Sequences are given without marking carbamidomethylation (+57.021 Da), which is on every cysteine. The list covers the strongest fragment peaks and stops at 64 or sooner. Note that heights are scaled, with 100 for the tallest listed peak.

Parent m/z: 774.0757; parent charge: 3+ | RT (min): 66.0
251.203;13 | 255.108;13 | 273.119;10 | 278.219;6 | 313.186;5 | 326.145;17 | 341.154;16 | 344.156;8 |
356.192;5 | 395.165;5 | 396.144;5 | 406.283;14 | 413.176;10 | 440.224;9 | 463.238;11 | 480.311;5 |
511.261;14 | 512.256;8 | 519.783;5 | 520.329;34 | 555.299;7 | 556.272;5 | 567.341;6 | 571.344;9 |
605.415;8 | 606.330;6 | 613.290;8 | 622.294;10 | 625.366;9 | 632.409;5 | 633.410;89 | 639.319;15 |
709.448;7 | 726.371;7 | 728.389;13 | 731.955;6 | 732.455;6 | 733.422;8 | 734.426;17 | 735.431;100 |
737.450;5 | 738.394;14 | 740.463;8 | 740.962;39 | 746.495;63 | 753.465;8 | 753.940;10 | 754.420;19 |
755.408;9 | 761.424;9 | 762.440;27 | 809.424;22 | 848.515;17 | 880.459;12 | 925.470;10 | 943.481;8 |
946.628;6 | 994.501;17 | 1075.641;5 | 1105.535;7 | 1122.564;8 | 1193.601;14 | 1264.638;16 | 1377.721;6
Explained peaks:
ion	m/z
y_3 +NAH	341.154
y_4 +V	440.224
y_5 +A	511.261
y_6 +Q	639.319
y_7 +V	738.394
y_8 +A	809.424
y_9 +A	880.459
y_10 +N	994.501
y_11 +Q	1122.564
y_12 +A	1193.601
y_13 +A	1264.638
y_14 +I	1377.721
b_2 +(carb)-QT	273.119
b_3 +A	344.156
b_9	943.481
y_6-NH3	622.294
y_11-NH3	1105.535
b_2-H2O	255.108
b_3-H2O	326.145
b_4-H2O	413.176
b_6-H2O	613.290
b_7-H2O	726.371
b_9-H2O	925.470
int(LQA)	313.186
int(NAAV)	356.192
Proposed sequence: (carb)-QTASVTLQAIAAQNAAVQAVNAH (prob. 90%)
Molecular formula: C97H162N32O34
Intensity explained: 31%
Source protein: MICOS complex subunit MIC60 (IMMT, Q16891)
Protein positions: 230-252
Species: Homo sapiens
Measured neutral mass: 2319.205 Da
Residues whose order the peaks leave open: Q1-T2, S4-A9, N21-H23

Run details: Source organism: Homo sapiens. Sample conditions: strain: BT-474; material: cultured breast cancer cells; extract: full proteome, hydrophilic strong anion exchange fractionation; fraction: 4. Fragmentation technique: HCD.